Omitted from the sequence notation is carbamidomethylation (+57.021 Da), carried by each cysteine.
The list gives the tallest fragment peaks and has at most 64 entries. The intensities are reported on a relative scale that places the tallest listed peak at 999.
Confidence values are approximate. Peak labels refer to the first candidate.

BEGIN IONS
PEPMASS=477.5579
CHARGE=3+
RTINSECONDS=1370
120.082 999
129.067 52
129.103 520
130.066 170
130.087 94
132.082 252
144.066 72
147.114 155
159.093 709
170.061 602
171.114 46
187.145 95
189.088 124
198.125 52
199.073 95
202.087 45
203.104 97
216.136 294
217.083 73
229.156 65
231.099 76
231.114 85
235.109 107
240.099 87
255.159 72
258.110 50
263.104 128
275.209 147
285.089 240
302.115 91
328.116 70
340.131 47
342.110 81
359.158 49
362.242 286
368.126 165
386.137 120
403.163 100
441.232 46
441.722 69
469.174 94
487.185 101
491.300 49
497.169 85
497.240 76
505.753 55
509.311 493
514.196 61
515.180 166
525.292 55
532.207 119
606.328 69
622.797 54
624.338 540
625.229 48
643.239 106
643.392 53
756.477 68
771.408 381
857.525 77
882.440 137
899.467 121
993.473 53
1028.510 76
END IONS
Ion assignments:
ion	m/z
y1 +K	147.11
y2 +K	275.21
y3 +S	362.24
y4 +F	509.31
y4++	255.16
y5 +D	624.34
y6 +F	771.41
y7 +Q	899.47
y8 +E	1028.51
y10++ +DT	622.80
b2 +WD	302.12
b3 +T	403.16
b4 +E	532.21
y1-H2O	129.10
y1-NH3	130.09
y4-H2O	491.30
y5-H2O	606.33
y7-NH3	882.44
y7-H2O++	441.23
y7-NH3++	441.72
y8-H2O++	505.75
b4-H2O	514.20
b5-NH3	643.24
internal DT-CO	189.09
internal SK-H2O	198.13
internal DT-H2O	199.07
internal TE-CO	203.10
internal SK	216.14
internal DT	217.08
internal TE	231.10
internal FS	235.11
internal EQ-H2O	240.10
internal EQ	258.11
internal FD	263.10
internal TEQ	359.16
imm(F)	120.08
imm(W)	159.09
ID: WDTEQFDFSKK
Posterior probability: 99%
Next best: none close
PTMs: none | Elemental formula: C66H91N15O21 | Calculated mass: 1429.6514 Da | Mass error: +0.3 ppm | Bond coverage: 10 of 10 | Measured neutral mass: 1429.652 Da

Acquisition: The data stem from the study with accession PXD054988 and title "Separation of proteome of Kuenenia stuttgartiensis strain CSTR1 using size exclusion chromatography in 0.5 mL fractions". This one is from Candidatus Kuenenia stuttgartensis. Sample conditions: run type: fraction series; strain: CSTR1; material: cell extract; extract: size exclusion fraction F4 (0.5 mL); fraction: F4. The proteins were cleaved with trypsin. Spectra from Orbitrap Fusion, fragmentation method HCD.